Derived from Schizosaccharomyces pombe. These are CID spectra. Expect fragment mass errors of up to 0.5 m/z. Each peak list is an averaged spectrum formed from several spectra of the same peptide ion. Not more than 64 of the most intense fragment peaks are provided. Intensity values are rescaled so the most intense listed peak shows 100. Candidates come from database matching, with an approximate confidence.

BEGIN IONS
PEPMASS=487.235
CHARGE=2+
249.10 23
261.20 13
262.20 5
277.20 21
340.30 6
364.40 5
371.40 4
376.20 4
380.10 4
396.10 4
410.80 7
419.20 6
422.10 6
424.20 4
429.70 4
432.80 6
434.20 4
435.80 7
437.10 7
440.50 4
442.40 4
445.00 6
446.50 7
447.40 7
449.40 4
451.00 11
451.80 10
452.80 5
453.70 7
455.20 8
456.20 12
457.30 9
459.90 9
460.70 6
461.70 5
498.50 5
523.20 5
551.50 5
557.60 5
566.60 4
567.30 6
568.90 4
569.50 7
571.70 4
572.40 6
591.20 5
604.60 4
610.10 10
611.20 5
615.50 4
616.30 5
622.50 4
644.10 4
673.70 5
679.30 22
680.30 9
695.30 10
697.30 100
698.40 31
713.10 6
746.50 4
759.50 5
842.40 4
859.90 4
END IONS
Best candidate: LYSSFDNK (99%)
Chemical formula: C44H64N10O15; Calculated mass: 972.4553 Da; Share of listed intensity explained: 49%; Cleavages seen: 5 of 7; Protein's organism: Schizosaccharomyces pombe; Order taken from the database: L1-Y2, N7-K8
Peak assignments: a2 (249.10); y2 (261.20); b2 (277.20); y3 (376.20); b4 (451.00); y4 (523.20); y5 (610.10); y5 isotope (611.20); y6-H2O (679.30); y6-H2O isotope (680.30); b6-H2O (695.30); y6 (697.30); y6 isotope (698.40); y7-H2O (842.40)